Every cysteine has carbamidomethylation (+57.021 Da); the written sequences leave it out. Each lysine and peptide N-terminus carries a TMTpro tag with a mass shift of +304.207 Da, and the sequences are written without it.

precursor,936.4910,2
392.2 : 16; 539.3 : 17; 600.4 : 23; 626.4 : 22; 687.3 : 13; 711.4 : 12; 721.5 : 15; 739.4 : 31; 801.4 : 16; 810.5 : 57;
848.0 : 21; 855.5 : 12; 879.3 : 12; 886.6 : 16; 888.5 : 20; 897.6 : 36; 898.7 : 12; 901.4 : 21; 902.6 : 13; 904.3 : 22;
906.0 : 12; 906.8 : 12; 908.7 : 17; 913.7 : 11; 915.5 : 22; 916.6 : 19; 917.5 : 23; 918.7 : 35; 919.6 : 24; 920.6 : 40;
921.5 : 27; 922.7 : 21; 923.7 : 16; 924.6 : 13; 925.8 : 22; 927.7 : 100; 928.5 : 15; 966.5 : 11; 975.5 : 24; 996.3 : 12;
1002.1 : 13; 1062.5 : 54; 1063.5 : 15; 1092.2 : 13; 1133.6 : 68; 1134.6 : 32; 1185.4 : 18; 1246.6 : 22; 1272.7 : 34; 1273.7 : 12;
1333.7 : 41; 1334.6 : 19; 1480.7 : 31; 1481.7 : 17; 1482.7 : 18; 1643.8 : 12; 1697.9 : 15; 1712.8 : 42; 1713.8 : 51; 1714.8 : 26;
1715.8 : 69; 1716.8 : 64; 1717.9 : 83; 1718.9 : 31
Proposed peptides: {"SFSLASSSNSPISQR": 0.99}
Theoretical neutral mass: 1870.9709 Da
Precursor mass error: -1.9 ppm
Share of listed intensity explained: 48%
Backbone bonds with an ion: 12 of 14
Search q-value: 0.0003
Protein match: Oxysterol-binding protein-related protein 11 (OSBPL11, Q9BXB4)
Measured neutral mass: 1870.967 Da
Peak assignments:
600.4,y5
687.3,y6
801.4,y7
888.5,y8
975.5,y9
1062.5,y10
1133.6,y11
1246.6,y12
1333.7,y13
1480.7,y14
392.2,b1
539.3,b2
626.4,b3
739.4,b4
810.5,b5
897.6,b6
1272.7,b10
1482.7,b12
1697.9,b14
721.5,b4-H2O
966.5,b7-H2O
711.4,a4
927.7,precursor-H2O++
898.7,b6 M+1
1063.5,y10 M+1
1134.6,y11 M+1
1273.7,b10 M+1
1334.6,y13 M+1
1481.7,y14 M+1

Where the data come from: This one is from Homo sapiens. Recorded for this sample: strain: HEK293A; material: cells; extract: streptavidin pulldown of biotinylated proteins; multiplexed conditions: Galphaq(Q209L)-TurboID, Galphaq(wild type)-TurboID, TurboID-CaaX control. Cleaved with trypsin. The instrument in this experiment was Orbitrap Fusion; ions were fragmented by CID. Fragment masses are of low resolution, good to about 0.5 m/z.